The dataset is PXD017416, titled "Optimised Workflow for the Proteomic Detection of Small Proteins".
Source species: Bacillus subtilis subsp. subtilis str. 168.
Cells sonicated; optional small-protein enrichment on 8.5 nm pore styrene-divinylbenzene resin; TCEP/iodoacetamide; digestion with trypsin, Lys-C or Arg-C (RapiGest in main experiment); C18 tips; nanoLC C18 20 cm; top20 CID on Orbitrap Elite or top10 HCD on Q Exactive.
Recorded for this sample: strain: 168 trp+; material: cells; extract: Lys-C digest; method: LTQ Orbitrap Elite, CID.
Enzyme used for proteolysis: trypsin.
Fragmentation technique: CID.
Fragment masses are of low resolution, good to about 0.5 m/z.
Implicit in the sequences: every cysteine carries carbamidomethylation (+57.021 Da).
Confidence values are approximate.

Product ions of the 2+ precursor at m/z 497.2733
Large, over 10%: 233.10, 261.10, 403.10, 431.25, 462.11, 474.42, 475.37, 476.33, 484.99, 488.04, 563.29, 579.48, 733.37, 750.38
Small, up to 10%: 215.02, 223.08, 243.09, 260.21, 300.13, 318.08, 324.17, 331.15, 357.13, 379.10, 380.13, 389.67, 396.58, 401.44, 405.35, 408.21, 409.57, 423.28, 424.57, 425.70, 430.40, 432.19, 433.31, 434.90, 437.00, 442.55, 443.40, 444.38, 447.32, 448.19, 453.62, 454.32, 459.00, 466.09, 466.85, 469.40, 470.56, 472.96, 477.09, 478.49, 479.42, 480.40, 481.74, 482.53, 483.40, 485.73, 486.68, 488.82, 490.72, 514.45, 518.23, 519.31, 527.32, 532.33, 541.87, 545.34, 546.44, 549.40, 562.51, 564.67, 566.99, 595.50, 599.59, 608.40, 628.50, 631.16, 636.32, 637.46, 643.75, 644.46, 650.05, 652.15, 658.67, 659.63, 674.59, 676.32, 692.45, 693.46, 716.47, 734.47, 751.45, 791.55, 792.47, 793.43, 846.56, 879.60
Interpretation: FIGITGSNGK (99%)
Theoretical neutral mass: 992.5291 Da | Backbone bonds with an ion: 3 of 9 | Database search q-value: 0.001 | From protein: UDP-N-acetylmuramoylalanine--D-glutamate ligase (murD, Q03522) | Protein's organism: Bacillus subtilis | Measured neutral mass: 992.532 Da | Order not fixed by the main ion series: F1-I2, G3-I4, G6-K10
Fragment matches:
233.10 → a2+
243.09 → b2-H2O+
261.10 → b2+
431.25 → b4+
432.19 → b4+ isotope
462.11 → y5+
488.04 → parent-H2O++
532.33 → b5+
563.29 → y6+
733.37 → y8+
734.47 → y8+ isotope